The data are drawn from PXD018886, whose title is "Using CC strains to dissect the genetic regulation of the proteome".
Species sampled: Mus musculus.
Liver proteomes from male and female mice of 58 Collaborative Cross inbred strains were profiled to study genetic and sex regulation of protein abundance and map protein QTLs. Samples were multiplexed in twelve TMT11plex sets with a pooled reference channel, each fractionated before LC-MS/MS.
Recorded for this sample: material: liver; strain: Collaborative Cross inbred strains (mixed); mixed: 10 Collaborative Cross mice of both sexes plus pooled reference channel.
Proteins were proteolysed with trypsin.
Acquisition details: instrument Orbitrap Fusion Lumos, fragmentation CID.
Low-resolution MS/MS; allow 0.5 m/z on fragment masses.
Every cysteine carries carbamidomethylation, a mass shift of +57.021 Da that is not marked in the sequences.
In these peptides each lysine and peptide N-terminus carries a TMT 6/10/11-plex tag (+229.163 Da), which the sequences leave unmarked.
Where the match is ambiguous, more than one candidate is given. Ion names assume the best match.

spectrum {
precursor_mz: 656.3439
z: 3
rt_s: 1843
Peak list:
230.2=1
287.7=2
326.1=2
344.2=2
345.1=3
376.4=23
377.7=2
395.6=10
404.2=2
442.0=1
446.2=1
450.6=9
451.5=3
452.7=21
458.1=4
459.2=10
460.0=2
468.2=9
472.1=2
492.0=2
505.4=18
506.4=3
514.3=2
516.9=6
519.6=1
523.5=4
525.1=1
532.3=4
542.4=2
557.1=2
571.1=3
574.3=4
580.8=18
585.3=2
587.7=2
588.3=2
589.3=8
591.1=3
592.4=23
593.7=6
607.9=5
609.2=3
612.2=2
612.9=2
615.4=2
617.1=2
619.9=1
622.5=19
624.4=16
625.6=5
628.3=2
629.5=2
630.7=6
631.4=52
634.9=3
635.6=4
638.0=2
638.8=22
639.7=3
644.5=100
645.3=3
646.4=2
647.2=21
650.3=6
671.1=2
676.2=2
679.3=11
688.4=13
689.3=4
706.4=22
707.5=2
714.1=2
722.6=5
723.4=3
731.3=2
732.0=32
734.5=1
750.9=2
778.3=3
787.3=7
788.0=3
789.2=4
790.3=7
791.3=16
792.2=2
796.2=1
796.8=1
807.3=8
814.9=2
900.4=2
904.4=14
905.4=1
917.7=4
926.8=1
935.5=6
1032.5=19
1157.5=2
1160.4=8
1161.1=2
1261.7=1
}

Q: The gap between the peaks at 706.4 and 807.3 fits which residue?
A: Observed 100.9, residue mass 101.0, matched to threonine (T).

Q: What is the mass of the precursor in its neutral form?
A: (m/z − 1.00728) × 3 = 1966.010 Da.

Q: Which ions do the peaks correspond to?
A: 345.1 = b1; 376.4 = y1; 404.2 = y5++; 452.7 = b6++; 458.1 = b2; 459.2 = y6-H2O++; 468.2 = y6++; 505.4 = y2; 506.4 = y2 M+1; 516.9 = b7++; 532.3 = y7++; 574.3 = y3-H2O; 580.8 = b8++; 589.3 = b3; 592.4 = y3; 622.5 = b9-H2O++; 631.4 = b9++; 679.3 = b10-H2O++; 688.4 = b10++ or y4-H2O; 706.4 = y4; 707.5 = y4 M+1; 732.0 = b11++; 787.3 = b12-H2O++; 791.3 = b5; 792.2 = b5 M+1; 807.3 = y5; 904.4 = b6; 905.4 = b6 M+1; 935.5 = y6; 1032.5 = b7; 1160.4 = b8

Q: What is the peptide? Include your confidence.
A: DIMSDLQQTNSEK
Est. probability: 99%